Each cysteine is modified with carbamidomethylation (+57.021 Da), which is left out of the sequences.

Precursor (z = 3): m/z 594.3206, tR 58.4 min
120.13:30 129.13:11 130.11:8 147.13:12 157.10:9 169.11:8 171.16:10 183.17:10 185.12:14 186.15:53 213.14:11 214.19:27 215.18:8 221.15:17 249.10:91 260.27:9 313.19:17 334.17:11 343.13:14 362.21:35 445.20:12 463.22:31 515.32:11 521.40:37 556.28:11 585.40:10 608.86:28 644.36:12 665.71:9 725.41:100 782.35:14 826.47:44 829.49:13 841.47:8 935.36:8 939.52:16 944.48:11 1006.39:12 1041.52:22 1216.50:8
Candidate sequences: {"NVVAGDPSPDGQGTLLIK": "high"}
Modifications: none | Monoisotopic mass: 1779.9367 Da | Explained intensity: 32% | Cleavages seen: 10 of 17 | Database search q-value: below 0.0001 | Precursor neutral mass: 1779.940 Da | Stretches of unproven order: N1-V2, A4-G5, P7-S8, G11-Q12, G13-L16
Assignments:
* 147.13 = y1
* 260.27 = y2
* 644.36 = y6
* 829.49 = y8
* 944.48 = y9
* 1041.52 = y10
* 521.40 = y10++
* 214.19 = b2
* 313.19 = b3
* 221.15 = b5++
* 556.28 = b6
* 129.13 = y1-H2O
* 935.36 = b10-NH3
* 186.15 = a2

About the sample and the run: Source organism: Salmonella phage SPN3US. Conditions of this sample: material: cells; medium: M9CA medium with glucose. The peptides result from digestion with trypsin. Instrument of acquisition: Orbitrap Fusion Lumos. Expect fragment mass errors of up to 0.5 m/z.